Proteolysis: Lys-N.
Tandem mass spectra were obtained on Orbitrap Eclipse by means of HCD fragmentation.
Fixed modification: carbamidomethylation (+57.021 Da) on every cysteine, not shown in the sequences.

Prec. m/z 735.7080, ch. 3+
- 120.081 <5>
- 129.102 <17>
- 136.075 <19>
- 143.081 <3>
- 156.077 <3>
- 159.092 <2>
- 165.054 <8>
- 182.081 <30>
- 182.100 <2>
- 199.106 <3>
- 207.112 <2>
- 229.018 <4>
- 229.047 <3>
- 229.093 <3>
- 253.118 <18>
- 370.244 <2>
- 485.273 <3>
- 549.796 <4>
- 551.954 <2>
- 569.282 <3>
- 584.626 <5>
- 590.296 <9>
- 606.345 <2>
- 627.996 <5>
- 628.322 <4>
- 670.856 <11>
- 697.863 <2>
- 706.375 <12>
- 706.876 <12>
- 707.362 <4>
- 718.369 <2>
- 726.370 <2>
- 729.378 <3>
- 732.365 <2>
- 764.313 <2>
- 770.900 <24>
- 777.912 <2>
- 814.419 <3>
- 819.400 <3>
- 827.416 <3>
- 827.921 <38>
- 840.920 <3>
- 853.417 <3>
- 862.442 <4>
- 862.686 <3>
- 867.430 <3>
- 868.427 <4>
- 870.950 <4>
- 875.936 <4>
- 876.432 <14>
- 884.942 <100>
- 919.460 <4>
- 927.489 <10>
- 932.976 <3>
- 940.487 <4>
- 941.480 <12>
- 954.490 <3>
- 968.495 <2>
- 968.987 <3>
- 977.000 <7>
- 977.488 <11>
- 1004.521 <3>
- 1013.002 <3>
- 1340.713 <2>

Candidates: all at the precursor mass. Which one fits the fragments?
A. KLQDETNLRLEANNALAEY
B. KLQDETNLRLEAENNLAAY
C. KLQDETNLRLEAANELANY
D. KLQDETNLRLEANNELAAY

B
Counting the matched b and y ions gives 8 for A, 14 for B, 8 for C and 12 for D.

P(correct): 99%
Ions assigned: 136.075 -> immonium Y, 143.081 -> internal-AA, 182.081 -> y1, 229.093 -> internal-NN, 253.118 -> y2, 370.244 -> b3, 485.273 -> b4, 549.796 -> b9++, 606.345 -> b10++, 670.856 -> b11++, 697.863 -> b12-NH3++, 706.375 -> b12++, 706.876 -> b12++ isotope, 770.900 -> b13++, 819.400 -> b14-NH3++, 827.921 -> b14++, 875.936 -> b15-H2O++, 876.432 -> b15-NH3++, 884.942 -> b15++, 932.976 -> b16-NH3++, 941.480 -> b16++, 968.495 -> b17-NH3++, 977.000 -> b17++, 1340.713 -> b11